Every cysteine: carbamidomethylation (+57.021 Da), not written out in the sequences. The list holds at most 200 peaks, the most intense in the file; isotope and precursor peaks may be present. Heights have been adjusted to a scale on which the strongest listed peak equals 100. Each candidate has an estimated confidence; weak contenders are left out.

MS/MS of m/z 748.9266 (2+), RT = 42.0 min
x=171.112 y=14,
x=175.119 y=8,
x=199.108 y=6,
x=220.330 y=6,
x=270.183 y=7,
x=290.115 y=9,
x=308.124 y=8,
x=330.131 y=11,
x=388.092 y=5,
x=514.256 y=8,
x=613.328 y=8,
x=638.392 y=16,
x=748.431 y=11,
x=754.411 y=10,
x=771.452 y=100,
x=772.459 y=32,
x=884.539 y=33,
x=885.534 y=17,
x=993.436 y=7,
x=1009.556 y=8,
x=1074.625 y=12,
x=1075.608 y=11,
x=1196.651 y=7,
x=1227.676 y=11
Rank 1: AVVDDILPPAFIAR
Certainty: 0.90
Mass error: -0.8 ppm | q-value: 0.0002
Assignments: 771.452 -> y7; 884.539 -> y8; 772.459 -> y7 isotope; 885.534 -> y8 isotope; 171.112 -> b2; 1227.676 -> y11; 330.131 -> internal VDD; 613.328 -> b6; 175.119 -> y1; 270.183 -> b3

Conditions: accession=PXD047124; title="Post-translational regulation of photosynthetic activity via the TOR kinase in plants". The material is from Nicotiana benthamiana. Sample details: material: leaf; treatment: biotin labelling; extract: streptavidin enrichment of biotinylated proteins. Proteins were proteolysed with trypsin. Instrument: Q Exactive (fragmentation by HCD).